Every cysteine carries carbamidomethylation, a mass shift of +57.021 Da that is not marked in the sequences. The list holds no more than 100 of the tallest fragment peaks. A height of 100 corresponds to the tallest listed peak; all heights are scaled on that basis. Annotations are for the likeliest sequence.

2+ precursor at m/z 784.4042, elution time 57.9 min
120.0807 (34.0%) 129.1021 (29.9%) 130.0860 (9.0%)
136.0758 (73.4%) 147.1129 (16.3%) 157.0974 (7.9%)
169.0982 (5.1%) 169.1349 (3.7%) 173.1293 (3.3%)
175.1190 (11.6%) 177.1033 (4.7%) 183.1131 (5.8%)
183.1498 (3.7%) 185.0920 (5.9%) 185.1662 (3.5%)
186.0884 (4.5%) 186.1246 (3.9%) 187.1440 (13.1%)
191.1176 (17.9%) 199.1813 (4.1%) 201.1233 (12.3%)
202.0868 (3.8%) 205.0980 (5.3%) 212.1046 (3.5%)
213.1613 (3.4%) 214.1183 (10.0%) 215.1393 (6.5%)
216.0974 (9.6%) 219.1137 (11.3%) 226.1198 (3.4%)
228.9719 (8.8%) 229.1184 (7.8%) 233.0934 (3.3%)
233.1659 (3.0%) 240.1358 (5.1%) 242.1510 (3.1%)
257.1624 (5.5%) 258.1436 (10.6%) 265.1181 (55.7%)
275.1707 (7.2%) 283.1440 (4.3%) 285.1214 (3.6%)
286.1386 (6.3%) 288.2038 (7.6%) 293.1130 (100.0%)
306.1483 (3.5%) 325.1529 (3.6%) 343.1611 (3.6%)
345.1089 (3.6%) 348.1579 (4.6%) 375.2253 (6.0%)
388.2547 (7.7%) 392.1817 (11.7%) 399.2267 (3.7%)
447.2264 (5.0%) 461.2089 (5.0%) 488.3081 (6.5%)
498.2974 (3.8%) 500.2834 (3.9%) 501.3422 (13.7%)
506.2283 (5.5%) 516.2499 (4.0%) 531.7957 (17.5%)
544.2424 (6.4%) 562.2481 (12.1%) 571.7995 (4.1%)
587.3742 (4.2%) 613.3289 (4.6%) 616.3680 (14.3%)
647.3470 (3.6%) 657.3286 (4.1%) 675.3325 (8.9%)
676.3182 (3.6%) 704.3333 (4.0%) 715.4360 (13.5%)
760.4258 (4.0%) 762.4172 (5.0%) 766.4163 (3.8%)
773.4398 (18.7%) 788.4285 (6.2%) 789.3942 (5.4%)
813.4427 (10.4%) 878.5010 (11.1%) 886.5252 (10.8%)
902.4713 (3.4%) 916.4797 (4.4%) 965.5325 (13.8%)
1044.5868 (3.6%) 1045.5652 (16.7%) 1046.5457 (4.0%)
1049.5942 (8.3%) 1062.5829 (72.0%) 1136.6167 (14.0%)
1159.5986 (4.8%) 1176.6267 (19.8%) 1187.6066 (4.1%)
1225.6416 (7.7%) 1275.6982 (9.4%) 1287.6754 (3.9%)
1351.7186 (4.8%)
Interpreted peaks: 129.1021 is y1-H2O+, 130.0860 is y1-NH3+, 136.0758 is immonium Y, 147.1129 is y1+, 157.0974 is internal PS-CO, 185.0920 is internal PS, 186.1246 is internal VN-CO, 201.1233 is internal EV-CO, 212.1046 is internal NP, 214.1183 is internal VN, 229.1184 is internal EV, 242.1510 is internal LQ, 257.1624 is y2-H2O+, 258.1436 is y2-NH3+, 265.1181 is a2+, 275.1707 is y2+, 293.1130 is b2+, 325.1529 is internal EVN-H2O, 343.1611 is internal EVN, 348.1579 is internal PSY, 388.2547 is y3+, 392.1817 is b3+, 447.2264 is internal PSYV, 501.3422 is y4+, 506.2283 is b4+, 531.7957 is y9++, 562.2481 is internal PSYVD, 616.3680 is y5+, 675.3325 is internal PSYVDL, 715.4360 is y6+, 878.5010 is y7+, 965.5325 is y8+, 1045.5652 is y9-NH3+, 1062.5829 is y9+, 1159.5986 is y10-NH3+, 1176.6267 is y10+, 1275.6982 is y11+
Hits: {"YEVNPSYVDLLQK": "99%"}
Molecular formula: C72H110N16O23
Share of listed intensity explained: 61%
Bonds covered: 11 of 12
Precursor neutral mass: 1566.794 Da
Residues the ladder does not order: Y1-E2

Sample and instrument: The sample: organism: Metallosphaera javensis and Candidatus Micrarchaeota ARM-1; material: whole cells; treatment: co-culture with symbiont ARM-1. The digesting enzyme was trypsin. Instrument: Orbitrap Exploris 480; fragmentation: HCD.